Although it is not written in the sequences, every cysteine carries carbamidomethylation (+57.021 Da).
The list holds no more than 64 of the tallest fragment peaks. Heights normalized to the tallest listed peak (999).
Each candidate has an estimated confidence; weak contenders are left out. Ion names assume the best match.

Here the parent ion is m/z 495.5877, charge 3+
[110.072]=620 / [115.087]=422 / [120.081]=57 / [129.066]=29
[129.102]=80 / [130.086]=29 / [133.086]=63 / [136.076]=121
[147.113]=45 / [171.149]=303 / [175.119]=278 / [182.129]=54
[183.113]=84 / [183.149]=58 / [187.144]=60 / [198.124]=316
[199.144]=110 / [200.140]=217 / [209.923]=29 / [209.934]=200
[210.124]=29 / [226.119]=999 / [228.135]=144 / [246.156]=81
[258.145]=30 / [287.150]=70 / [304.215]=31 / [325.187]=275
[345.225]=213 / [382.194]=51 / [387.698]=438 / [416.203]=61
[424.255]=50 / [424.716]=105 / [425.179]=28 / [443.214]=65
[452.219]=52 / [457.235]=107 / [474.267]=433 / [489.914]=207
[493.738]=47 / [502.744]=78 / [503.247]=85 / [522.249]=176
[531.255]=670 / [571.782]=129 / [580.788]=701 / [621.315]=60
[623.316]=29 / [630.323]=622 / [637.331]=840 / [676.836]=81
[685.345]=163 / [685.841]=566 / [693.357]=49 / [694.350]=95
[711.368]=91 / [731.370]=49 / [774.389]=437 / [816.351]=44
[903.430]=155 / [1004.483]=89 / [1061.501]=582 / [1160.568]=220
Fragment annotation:
| m/z | ion |
|---|---|
| 175.119 | y1 +R |
| 246.156 | y2 +A |
| 345.225 | y3 +V |
| 474.267 | y4 +E |
| 637.331 | y5 +Y |
| 774.389 | y6 +H |
| 387.698 | y6(2+) |
| 903.430 | y7 +E |
| 452.219 | y7(2+) |
| 1004.483 | y8 +T |
| 502.744 | y8(2+) |
| 1061.501 | y9 +G |
| 531.255 | y9(2+) |
| 1160.568 | y10 +V |
| 580.788 | y10(2+) |
| 630.323 | y11(2+) +V |
| 694.350 | y12(2+) +Q |
| 226.119 | b2 +PQ |
| 325.187 | b3 +V |
| 424.255 | b4 +V |
| 711.368 | b7 +GTE |
| 424.716 | b8(2+) +H |
| 443.214 | y7-H2O(2+) |
| 493.738 | y8-H2O(2+) |
| 522.249 | y9-H2O(2+) |
| 571.782 | y10-H2O(2+) |
| 621.315 | y11-H2O(2+) |
| 685.345 | y12-H2O(2+) |
| 685.841 | y12-NH3(2+) |
| 693.357 | b7-H2O |
| 416.203 | b8-NH3(2+) |
| 198.124 | a2 |
| 489.914 | precursor-NH3(3+) |
| 171.149 | VV-CO internal |
| 199.144 | VV internal |
| 200.140 | QV-CO internal |
| 228.135 | QV internal |
| 258.145 | VGT internal |
| 425.179 | GTEH internal |
| 110.072 | H immonium |
| 136.076 | Y immonium |
| 503.247 | y8(2+)+i |
Peptide: PQVVGTEHYEVAR
Confidence: secure, 99%
Chemical formula: C65H101N19O21; Calculated monoisotopic mass: 1483.7419 Da; Precursor mass error: -0.5 ppm; Matched intensity: 87%; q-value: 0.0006; Protein: ATP synthase subunit beta (atpD, Q0K5M7); Position in protein: 353-365; Neutral mass: 1483.741 Da; Peptide ends: one end was not made by the enzyme; Residues whose order the peaks leave open: none

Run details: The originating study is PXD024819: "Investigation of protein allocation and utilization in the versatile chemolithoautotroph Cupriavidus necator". Sample species: Cupriavidus necator H16. Conditions of this sample: strain: H16 (DSM 428); genome: GCA_000009285.2; material: whole cells; setting: chemostat steady state; medium: minimal medium, ammonium limitation (fructose carbon source); dilution rate: 0.20 per hour. The digesting enzyme was trypsin. Data were collected with HCD fragmentation on Q Exactive HF.